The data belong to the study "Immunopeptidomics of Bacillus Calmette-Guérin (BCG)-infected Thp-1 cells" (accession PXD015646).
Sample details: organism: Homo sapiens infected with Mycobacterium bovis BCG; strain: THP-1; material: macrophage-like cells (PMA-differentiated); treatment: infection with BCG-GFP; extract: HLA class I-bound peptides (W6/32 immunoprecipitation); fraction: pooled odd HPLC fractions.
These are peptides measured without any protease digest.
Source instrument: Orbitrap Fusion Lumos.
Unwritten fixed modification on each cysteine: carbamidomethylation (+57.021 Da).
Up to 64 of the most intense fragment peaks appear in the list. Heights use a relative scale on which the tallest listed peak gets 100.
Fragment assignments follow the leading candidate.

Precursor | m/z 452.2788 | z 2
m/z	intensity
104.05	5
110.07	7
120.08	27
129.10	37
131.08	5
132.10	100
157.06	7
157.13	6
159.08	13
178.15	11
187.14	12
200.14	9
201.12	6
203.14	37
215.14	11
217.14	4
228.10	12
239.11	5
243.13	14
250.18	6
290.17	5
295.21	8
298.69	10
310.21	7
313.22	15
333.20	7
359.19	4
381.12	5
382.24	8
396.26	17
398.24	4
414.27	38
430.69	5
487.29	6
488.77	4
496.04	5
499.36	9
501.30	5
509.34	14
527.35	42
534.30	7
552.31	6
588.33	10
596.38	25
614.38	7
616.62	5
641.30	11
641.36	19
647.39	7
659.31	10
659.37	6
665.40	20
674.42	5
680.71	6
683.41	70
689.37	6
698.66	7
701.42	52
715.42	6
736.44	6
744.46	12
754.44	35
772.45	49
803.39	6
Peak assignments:
* 132.10 = y1
* 203.14 = y2
* 290.17 = y3
* 200.14 = b2
* 313.22 = b3
* 414.27 = b4
* 527.35 = b5
* 614.38 = b6
* 701.42 = b7
* 772.45 = b8
* 359.19 = y4-H2O
* 295.21 = b3-H2O
* 396.26 = b4-H2O
* 509.34 = b5-H2O
* 596.38 = b6-H2O
* 298.69 = b6-H2O^2
* 683.41 = b7-H2O
* 754.44 = b8-H2O
* 499.36 = a5
* 744.46 = a8
* 131.08 = internal SA-CO
* 159.08 = internal SA
* 187.14 = internal IT-CO
* 201.12 = internal IS
* 215.14 = internal IT
Suggested sequence: KAITISSAL
Probability correct: 0.99
Alternatives: none
Precursor error: -0.7 ppm
Share of listed intensity explained: 64%
Cleavages seen: 7 of 8
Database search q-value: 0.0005
Protein match: Aldehyde dehydrogenase 1A1 (ALDH1A1, P00352)
Location: 439-447
Measured neutral mass: 902.543 Da